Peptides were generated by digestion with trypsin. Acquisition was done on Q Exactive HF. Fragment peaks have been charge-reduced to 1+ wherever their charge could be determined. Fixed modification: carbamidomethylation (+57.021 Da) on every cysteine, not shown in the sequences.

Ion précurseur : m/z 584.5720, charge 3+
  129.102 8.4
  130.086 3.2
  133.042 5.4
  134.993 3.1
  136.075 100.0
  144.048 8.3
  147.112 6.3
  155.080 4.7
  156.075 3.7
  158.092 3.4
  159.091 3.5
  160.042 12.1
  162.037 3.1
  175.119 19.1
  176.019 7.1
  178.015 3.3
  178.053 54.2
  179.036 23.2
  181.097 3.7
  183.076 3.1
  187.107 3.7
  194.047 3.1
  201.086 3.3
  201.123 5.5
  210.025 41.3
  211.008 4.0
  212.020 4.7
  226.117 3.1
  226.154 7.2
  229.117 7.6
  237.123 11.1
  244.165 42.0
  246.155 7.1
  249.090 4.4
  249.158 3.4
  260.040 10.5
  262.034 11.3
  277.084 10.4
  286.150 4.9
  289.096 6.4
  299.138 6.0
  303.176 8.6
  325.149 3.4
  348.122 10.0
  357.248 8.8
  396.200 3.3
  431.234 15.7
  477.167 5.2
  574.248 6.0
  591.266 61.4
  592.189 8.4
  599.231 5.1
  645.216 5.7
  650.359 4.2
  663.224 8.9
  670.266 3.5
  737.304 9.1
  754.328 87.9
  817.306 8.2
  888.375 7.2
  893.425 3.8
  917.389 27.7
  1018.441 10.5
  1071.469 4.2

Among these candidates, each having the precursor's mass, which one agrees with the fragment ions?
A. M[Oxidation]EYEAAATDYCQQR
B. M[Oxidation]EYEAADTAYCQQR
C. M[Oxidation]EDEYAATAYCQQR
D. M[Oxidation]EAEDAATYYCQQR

D (M[Oxidation]EAEDAATYYCQQR). b and y ions that find a matching peak: 6 for A, 6 for B, 6 for C and 12 for D.

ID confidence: very strong
Identified fragments: 133.04 C(cam) immonium, 136.08 Y immonium, 158.09 y1-NH3, 175.12 y1, 183.08 int EA-H2O, 201.09 int EA, 249.09 a2, 277.08 b2, 286.15 y2-NH3, 289.10 int CQ, 303.18 y2, 348.12 b3, 431.23 y3, 477.17 b4, 591.27 y4, 592.19 b5, 599.23 b6-CH4SO, 645.22 b6-H2O, 663.22 b6, 670.27 b7-CH4SO, 737.30 y5-NH3, 754.33 y5, 817.31 b8-H2O, 917.39 y6, 1018.44 y7, 1071.47 y8-H2O